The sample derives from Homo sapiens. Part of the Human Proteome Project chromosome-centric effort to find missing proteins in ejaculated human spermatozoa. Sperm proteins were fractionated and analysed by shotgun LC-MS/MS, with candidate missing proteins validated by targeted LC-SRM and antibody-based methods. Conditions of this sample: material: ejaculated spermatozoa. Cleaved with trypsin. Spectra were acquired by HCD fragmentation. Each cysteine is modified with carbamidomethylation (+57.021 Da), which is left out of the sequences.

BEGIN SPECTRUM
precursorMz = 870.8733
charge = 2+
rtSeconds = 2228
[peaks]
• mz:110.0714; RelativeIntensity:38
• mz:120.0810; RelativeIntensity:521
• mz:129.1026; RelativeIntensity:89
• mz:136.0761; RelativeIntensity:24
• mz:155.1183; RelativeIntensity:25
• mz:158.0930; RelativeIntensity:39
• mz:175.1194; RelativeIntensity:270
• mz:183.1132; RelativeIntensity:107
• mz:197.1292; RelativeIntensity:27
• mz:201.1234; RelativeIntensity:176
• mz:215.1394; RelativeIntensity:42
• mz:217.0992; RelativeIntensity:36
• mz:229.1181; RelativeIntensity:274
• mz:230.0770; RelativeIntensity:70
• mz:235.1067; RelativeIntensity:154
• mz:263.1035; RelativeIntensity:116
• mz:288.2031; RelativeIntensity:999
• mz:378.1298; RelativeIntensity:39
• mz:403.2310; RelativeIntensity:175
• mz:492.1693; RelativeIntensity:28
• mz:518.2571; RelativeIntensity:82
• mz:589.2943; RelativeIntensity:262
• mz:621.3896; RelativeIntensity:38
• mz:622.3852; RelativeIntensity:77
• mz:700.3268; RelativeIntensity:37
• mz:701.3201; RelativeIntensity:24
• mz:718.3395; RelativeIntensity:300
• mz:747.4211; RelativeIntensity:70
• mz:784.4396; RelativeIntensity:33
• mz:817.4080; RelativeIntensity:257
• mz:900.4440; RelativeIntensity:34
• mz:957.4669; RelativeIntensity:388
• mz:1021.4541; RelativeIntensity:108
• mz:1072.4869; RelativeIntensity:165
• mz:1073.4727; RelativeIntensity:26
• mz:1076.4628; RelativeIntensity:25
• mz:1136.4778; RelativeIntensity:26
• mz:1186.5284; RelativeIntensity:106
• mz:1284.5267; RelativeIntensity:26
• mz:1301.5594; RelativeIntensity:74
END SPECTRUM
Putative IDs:
1. LDFDNDGM(+15.99)VEADDLR, probability 99%
Modified residues: oxidation on M8; Calculated mass: 1739.7308 Da; Explained intensity: 87%; Backbone bonds with an ion: 10 of 14; Protein: Dynein axonemal heavy chain 7 (DNAH7, Q8WXX0); Residues: 2252-2266; Protein's organism: Homo sapiens; Neutral mass: 1739.732 Da; Stretches of unproven order: L1-D2, F3-N5, G7-M8
Annotated peaks: 120.0810 imm(F); 158.0930 y1-17; 175.1194 y1; 201.1234 a2; 229.1181 b2; 230.0770 internal DN; 235.1067 internal DF-28; 263.1035 internal DF; 288.2031 y2; 378.1298 internal DFD; 403.2310 y3; 492.1693 internal DFDN; 518.2571 y4; 589.2943 y5; 700.3268 y6-18; 701.3201 y6-17; 718.3395 y6; 817.4080 y7; 900.4440 y8-64; 957.4669 y9-64; 1021.4541 y9; 1072.4869 y10-64; 1136.4778 y10; 1186.5284 y11-64; 1301.5594 y12-64